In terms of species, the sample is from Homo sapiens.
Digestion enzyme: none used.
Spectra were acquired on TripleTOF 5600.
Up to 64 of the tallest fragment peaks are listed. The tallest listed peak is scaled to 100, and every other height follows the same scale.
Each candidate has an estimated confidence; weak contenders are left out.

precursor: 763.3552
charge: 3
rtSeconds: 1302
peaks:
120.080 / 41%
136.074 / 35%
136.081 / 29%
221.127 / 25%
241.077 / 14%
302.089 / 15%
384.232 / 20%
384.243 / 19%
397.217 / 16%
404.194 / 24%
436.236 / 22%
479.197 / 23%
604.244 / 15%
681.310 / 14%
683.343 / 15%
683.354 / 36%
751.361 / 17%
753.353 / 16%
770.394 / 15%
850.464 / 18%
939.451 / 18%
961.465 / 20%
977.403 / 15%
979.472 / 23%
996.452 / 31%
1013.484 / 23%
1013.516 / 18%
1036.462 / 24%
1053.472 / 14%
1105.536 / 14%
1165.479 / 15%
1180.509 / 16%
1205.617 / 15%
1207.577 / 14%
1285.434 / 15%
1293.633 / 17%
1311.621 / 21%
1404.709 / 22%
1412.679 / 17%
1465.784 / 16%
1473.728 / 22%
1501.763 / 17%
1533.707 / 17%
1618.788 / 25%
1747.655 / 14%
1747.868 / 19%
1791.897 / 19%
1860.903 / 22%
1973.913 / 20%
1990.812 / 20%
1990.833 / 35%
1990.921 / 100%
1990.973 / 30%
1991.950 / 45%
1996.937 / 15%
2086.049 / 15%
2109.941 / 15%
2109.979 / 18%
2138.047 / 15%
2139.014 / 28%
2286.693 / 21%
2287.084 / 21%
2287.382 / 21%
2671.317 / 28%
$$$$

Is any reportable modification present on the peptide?
No modifications to list.

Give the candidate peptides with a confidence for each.
RNLPSDSQDLGQHGLEEDFM (99%)

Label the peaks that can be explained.
120.080,immonium F
136.081,b2++
384.232,b3
436.236,int(LGQH)
683.343,b6
753.353,b14++
770.394,b7
977.403,y8
996.452,b18++
1013.484,b9
1293.633,b12-H2O
1311.621,b12
1618.788,b15
1747.868,b16
1973.913,b18-H2O
1991.950,b18
2139.014,b19

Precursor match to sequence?
The deviation from the calculated m/z of 763.3465 is +11.5 ppm.

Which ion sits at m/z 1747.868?
Peak m/z 1747.868 -> b16: the first 16 residues (RNLPSDSQDLGQHGLE), charge 1+.

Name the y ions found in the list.
y8.